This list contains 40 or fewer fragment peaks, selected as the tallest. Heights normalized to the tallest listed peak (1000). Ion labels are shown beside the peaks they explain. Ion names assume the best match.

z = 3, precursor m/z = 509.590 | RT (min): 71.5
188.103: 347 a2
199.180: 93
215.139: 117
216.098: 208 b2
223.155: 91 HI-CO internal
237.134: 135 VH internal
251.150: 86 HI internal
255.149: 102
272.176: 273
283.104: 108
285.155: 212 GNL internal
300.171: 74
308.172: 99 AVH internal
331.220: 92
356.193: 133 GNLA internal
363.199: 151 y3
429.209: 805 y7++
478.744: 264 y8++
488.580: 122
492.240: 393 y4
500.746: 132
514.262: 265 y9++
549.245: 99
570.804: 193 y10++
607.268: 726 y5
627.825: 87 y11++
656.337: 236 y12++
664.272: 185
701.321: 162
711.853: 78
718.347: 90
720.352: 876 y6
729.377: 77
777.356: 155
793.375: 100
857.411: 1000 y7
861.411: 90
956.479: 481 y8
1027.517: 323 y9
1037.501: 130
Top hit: NTGNLAVHIDETSR (firm)
Molecular formula: C62H103N21O24 | Calculated mass: 1525.7485 Da | Explained intensity: 76% | Backbone bonds with an ion: 10 of 13 | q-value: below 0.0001 | Neutral mass: 1525.748 Da

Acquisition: Origin (species): Chlorobaculum tepidum TLS. Conditions of this sample: material: whole cell lysate; time: 40 hours post incubation. The proteins underwent trypsin digestion. Precursors were fragmented using HCD.